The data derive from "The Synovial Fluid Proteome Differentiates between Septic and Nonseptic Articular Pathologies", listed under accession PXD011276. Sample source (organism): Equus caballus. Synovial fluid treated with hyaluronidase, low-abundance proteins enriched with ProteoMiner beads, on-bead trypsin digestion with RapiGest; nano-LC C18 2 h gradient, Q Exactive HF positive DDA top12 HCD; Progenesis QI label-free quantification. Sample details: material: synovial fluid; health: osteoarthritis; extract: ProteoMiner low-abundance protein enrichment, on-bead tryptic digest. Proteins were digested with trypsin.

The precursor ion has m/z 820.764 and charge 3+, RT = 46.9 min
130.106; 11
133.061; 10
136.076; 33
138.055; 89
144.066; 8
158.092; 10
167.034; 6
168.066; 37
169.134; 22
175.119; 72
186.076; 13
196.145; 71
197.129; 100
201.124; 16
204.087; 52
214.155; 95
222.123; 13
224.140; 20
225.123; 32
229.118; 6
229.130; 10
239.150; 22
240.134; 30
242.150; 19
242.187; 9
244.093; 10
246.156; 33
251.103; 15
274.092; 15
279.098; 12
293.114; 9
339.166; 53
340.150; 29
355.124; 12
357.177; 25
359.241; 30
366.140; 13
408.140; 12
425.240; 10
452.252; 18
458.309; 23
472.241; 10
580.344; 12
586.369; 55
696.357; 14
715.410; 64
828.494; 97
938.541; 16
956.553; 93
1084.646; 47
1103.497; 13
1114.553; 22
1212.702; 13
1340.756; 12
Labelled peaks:
m/z 175.12: y(1) +R
m/z 246.16: y(2) +A
m/z 359.24: y(3) +I
m/z 458.31: y(4) +V
m/z 586.37: y(5) +Q
m/z 715.41: y(6) +E
m/z 828.49: y(7) +L
m/z 956.55: y(8) +Q
m/z 1084.65: y(9) +K
m/z 1212.70: y(10) +Q
m/z 1340.76: y(11) +Q
m/z 242.15: b(2) +QI
m/z 357.18: b(3) +D
m/z 158.09: y(1)-NH3
m/z 229.13: y(2)-NH3
m/z 938.54: y(8)-H2O
m/z 224.14: b(2)-H2O
m/z 225.12: b(2)-NH3
m/z 339.17: b(3)-H2O
m/z 340.15: b(3)-NH3
m/z 452.25: b(4)-H2O
m/z 580.34: b(5)-H2O
m/z 696.36: b(6)-NH3
m/z 1103.50: b(9)-NH3
m/z 214.16: a(2)
m/z 201.12: internal ID-CO
m/z 229.12: internal ID
m/z 242.19: internal LK
m/z 244.09: internal DQ
m/z 251.10: internal DY-CO
m/z 279.10: internal DY
m/z 293.11: internal YE
m/z 408.14: internal DYE
m/z 472.24: internal DLKD
m/z 136.08: imm Y
Candidates, best first:
1. QIDLKDYEDQQKQLEQVIAR - 99%
Mods: none
Calculated monoisotopic mass: 2459.2656 Da
Explained intensity: 65%
Cleavages seen: 13 of 19
Measured neutral mass: 2459.270 Da
Order taken from the database: Q1-I2, L4-D9